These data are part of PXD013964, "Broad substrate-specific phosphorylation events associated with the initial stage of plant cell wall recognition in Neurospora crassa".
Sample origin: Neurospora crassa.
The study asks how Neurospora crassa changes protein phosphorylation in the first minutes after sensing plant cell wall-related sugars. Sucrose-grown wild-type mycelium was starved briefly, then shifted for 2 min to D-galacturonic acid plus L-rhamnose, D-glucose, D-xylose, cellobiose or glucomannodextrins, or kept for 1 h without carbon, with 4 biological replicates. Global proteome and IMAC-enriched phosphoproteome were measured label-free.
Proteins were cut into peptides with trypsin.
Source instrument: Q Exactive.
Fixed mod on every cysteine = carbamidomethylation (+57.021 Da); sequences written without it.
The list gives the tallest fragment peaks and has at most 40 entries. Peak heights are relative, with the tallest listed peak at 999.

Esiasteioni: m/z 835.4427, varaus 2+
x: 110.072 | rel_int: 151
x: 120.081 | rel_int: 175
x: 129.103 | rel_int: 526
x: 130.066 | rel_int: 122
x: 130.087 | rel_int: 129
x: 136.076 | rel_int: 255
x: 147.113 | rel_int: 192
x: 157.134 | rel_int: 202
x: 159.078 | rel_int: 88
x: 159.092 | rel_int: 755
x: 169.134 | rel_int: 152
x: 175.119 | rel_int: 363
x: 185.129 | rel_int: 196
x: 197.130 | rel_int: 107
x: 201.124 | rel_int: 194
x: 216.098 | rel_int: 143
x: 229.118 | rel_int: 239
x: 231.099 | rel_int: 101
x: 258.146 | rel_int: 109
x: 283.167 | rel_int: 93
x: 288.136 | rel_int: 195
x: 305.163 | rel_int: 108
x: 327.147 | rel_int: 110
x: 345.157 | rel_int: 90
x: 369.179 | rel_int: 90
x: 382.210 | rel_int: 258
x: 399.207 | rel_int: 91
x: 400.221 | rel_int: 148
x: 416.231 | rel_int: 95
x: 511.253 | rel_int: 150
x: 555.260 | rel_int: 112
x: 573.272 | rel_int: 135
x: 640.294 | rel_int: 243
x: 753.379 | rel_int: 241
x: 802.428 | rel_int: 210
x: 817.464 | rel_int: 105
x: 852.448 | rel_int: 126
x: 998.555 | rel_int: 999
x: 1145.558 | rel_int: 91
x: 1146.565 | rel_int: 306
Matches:
1) VEWTGVPVGQEEIVK, good
Molecular formula: C76H120N18O24
Mass error: -0.9 ppm
Matched intensity: 54%
Bond coverage: 5 of 14
Protein match: Aha1 domain-containing protein (NCU04087, Q7RWM2)
Residues the ladder does not order: V1-E2, W3-G5, P7-V8, G9-V14
Fragment matches: 147.113 [y1], 802.428 [y7], 998.555 [y9], 229.118 [b2], 573.272 [b5], 129.103 [y1-18], 130.087 [y1-17], 555.260 [b5-18], 201.124 [a2], 258.146 [internal TGV], 327.147 [internal WTG-18], 345.157 [internal WTG], 382.210 [internal PVGQ], 511.253 [internal PVGQE], 640.294 [internal PVGQEE], 159.092 [imm W]